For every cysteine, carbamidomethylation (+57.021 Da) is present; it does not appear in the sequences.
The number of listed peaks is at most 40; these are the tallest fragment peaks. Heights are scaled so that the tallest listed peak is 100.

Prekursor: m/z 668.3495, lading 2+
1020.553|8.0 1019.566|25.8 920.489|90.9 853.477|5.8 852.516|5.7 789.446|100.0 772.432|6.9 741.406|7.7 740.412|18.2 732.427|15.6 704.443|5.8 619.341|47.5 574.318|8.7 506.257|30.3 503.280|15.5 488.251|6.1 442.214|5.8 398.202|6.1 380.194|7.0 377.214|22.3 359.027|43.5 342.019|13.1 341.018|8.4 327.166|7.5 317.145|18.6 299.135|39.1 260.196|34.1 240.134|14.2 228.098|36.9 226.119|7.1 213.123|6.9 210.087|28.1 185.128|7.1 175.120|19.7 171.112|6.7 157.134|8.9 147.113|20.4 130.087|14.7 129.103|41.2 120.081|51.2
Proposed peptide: ASSAVMGLIETTR
Chance of being right: 99%
PTMs: none; Precursor error: -1.5 ppm; Explained intensity: 54%; Bonds covered: 8 of 12; Neutral mass: 1334.684 Da
Interpreted peaks:
- internal AV, 171.112
- y1, 175.120
- b3-H2O, 228.098
- b4-H2O, 299.135
- b4, 317.145
- y3, 377.214
- b5-H2O, 398.202
- y4-H2O, 488.251
- y4, 506.257
- y5, 619.341
- y6, 732.427
- y7, 789.446
- y8, 920.489
- y9, 1019.566

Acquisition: Derived from Homo sapiens. MS2 fragmentation method: HCD.